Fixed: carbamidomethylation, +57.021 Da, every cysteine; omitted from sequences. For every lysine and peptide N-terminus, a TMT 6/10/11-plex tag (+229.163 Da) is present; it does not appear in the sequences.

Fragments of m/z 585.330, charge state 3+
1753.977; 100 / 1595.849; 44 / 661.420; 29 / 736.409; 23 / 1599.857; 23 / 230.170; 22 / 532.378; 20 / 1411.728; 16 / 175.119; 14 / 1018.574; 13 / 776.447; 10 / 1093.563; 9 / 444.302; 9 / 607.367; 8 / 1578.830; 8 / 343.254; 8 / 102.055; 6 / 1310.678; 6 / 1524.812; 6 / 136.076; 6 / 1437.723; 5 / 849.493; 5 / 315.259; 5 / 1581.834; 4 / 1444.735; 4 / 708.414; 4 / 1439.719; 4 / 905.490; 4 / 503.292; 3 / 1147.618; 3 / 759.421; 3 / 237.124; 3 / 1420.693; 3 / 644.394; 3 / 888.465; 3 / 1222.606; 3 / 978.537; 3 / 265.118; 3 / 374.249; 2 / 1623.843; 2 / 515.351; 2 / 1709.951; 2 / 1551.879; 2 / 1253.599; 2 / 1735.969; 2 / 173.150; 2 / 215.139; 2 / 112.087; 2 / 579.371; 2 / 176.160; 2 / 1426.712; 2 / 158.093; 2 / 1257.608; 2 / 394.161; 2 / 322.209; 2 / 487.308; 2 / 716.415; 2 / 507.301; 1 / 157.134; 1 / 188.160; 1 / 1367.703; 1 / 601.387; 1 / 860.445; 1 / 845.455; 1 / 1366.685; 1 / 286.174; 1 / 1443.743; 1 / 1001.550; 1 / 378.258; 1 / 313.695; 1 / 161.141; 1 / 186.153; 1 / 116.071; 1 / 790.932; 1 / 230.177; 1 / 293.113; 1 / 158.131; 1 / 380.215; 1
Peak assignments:
175.119  y(1)
532.378  y(2)
661.420  y(3)
776.447  y(4)
905.490  y(5)
1018.574  y(6)
1147.618  y(7)
1310.678  y(8)
1411.728  y(9)
343.254  b(1)
444.302  b(2)
607.367  b(3)
736.409  b(4)
849.493  b(5)
978.537  b(6)
1093.563  b(7)
1222.606  b(8)
158.093  y(1)-NH3
515.351  y(2)-NH3
644.394  y(3)-NH3
322.209  y(3)-H2O++
759.421  y(4)-NH3
380.215  y(4)-NH3++
888.465  y(5)-NH3
1001.550  y(6)-NH3
315.259  a(1)
579.371  a(3)
708.414  a(4)
1753.977  parent
237.124  int. TY-CO
265.118  int. TY
293.113  int. YE
394.161  int. TYE
487.308  int. EK
102.055  imm E
112.087  imm R-NH3
136.076  imm Y
230.170  cleaved tag
Call: LTYEIEDEKR
Conf.: almost certain, 99%
Could also be: none found
Modified residues: only the fixed ones
Elemental formula: C72[13C]8H130N16[15N]2O25
Bonds covered: 9 of 9
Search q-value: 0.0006
Source protein: Desmoplakin (DSP, P15924)
Taxon: Homo sapiens
Residues whose order the peaks leave open: none

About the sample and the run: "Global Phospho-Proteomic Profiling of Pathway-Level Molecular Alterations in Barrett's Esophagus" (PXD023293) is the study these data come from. Origin (species): Homo sapiens. Sample conditions: material: esophageal biopsy; multiplexed: Barrett's esophagus, paired adjacent normal and non-Barrett's control biopsies. The protease used was trypsin. The peptides were measured on Q Exactive HF-X. Note that fragments of known charge are reported as if singly charged.